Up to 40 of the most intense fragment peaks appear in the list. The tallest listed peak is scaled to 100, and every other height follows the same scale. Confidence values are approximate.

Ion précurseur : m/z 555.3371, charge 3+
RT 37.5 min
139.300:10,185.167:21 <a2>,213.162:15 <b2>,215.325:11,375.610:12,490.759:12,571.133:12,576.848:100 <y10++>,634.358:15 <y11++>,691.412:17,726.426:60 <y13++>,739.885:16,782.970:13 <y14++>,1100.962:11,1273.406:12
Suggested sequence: VLALDPQGLLDVVRR (probable)
Calculated monoisotopic mass: 1662.9781 Da; Mass error: +6.8 ppm; Matched intensity: 66%; Bonds covered: 4 of 14; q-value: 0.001; From protein: MEMO1 family protein C3Y92_06285 (amrB, A0A4P6HNV7); Position in protein: 211-225; Measured neutral mass: 1662.989 Da

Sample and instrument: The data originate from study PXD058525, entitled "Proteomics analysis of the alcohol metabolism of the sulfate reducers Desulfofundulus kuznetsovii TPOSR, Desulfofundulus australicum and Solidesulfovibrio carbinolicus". The protein sample was treated with trypsin for digestion. MS instrument: Orbitrap Exploris 480 | fragmentation: HCD.